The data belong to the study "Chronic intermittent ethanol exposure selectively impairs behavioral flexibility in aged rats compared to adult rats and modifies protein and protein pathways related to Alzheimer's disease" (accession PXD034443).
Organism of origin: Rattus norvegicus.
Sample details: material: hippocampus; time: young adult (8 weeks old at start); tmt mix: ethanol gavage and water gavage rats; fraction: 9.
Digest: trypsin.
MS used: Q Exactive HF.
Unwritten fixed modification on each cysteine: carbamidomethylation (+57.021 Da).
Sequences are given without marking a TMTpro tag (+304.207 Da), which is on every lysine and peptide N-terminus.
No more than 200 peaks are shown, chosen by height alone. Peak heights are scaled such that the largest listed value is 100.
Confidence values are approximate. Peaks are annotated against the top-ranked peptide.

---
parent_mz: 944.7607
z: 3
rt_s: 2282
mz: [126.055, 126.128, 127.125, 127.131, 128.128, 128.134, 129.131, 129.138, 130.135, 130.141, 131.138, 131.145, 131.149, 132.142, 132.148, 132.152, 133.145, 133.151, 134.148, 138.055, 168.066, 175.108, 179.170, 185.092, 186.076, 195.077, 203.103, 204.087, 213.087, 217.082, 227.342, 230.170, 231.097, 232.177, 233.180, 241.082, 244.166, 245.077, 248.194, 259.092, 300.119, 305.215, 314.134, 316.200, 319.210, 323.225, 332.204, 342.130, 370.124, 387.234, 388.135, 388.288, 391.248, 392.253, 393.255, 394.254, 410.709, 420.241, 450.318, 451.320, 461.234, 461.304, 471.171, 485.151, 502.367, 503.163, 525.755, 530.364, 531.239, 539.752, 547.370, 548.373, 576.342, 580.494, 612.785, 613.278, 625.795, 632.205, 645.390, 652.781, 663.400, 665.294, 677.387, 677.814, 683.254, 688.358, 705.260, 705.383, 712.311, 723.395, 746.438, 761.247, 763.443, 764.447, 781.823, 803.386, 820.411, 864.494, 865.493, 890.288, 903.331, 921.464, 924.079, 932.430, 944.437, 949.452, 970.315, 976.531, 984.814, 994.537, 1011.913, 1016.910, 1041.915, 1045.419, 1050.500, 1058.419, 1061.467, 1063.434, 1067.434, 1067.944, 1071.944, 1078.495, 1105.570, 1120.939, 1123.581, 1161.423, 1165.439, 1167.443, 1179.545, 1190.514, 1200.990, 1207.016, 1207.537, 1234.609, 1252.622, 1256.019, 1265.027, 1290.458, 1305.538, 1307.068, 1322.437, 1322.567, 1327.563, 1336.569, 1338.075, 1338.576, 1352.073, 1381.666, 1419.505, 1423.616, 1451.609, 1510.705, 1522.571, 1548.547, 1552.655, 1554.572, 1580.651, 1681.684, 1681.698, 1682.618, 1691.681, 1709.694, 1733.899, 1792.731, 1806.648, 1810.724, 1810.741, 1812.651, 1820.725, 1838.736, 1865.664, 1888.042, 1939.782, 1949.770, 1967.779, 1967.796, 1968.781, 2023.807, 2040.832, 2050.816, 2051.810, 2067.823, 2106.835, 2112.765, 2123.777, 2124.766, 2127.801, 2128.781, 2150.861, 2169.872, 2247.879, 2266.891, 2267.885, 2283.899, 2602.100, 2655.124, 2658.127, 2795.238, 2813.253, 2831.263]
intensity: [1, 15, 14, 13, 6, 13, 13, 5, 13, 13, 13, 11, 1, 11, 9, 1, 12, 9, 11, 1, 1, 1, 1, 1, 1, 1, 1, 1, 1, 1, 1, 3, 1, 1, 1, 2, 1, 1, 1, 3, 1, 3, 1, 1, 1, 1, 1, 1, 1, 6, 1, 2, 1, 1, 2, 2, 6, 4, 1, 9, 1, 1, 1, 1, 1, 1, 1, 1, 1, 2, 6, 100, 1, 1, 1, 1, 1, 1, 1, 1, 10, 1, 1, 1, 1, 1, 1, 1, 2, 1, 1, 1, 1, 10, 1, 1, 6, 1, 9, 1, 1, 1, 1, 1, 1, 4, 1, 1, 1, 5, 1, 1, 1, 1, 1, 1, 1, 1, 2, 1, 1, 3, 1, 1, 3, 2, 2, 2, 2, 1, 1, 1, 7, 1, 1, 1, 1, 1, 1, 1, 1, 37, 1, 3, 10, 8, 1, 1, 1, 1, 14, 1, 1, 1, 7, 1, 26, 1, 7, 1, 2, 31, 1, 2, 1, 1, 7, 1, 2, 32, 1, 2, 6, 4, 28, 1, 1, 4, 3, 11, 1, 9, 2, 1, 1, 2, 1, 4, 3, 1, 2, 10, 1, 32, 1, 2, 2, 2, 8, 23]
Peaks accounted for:
reporter: 126.128
reporter: 127.125
reporter: 127.131
reporter: 128.128
reporter: 128.134
reporter: 129.131
reporter: 129.138
reporter: 130.135
reporter: 130.141
reporter: 131.138
reporter: 131.145
reporter: 131.149
reporter: 132.142
reporter: 132.148
reporter: 132.152
reporter: 133.145
reporter: 133.151
reporter: 134.148
TT-CO internal: 175.108
DP-CO internal: 185.092
TT internal: 203.103
DP internal: 213.087
TD internal: 217.082
ET internal: 231.097
EE-H2O internal: 241.082
ED internal: 245.077
EE internal: 259.092
whole tag: 305.215
TDP internal: 314.134
y3++: 332.204
EEE-H2O internal: 370.124
EEE internal: 388.135
b4++: 410.709
b1: 420.241
y1: 451.320
EDEE internal: 503.163
y2-H2O: 530.364
b6-NH3++: 531.239
b6++: 539.752
y2: 548.373
b2: 576.342
y3-H2O: 645.390
b8-H2O++: 652.781
y3: 663.400
a3: 677.387
b3-NH3: 688.358
b3: 705.383
y4-H2O: 746.438
y4: 764.447
b10-H2O++: 781.823
b4-NH3: 803.386
b4: 820.411
y5: 865.493
a5: 921.464
b5-NH3: 932.430
b5: 949.452
y6-H2O: 976.531
y6: 994.537
a6: 1050.500
b6-NH3: 1061.467
b6: 1078.495
y7-H2O: 1105.570
y7: 1123.581
a7: 1179.545
b7-NH3: 1190.514
y17++: 1207.016
b7: 1207.537
y8-H2O: 1234.609
y8: 1252.622
b8-NH3: 1305.538
b8: 1322.567
y9: 1381.666
a9: 1423.616
b9: 1451.609
y10: 1510.705
a10: 1552.655
b10: 1580.651
a11: 1681.698
b11-H2O: 1691.681
b11: 1709.694
a12: 1810.741
b12-H2O: 1820.725
b12: 1838.736
a13: 1939.782
b13-H2O: 1949.770
b13: 1967.779
b13 iso1: 1968.781
b14-H2O: 2050.816
b14-H2O iso1: 2051.810
b15: 2169.872
b16-H2O: 2266.891
b16-H2O iso1: 2267.885
Putative peptide: DREDEEEDEEEEETTDPK
Confidence: 99%
Competing matches: none
Formula: C102[13C]14H180N24[15N]4O53; Theoretical neutral mass: 2831.2602 Da; Intensity explained: 75%; Bond coverage: 17 of 17; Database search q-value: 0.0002; Source protein: 1-phosphatidylinositol 4,5-bisphosphate phosphodiesterase beta-3 (Plcb3, Q99JE6); Position in protein: 553-570; Taxon: Rattus norvegicus; Order not shown by the fragments: none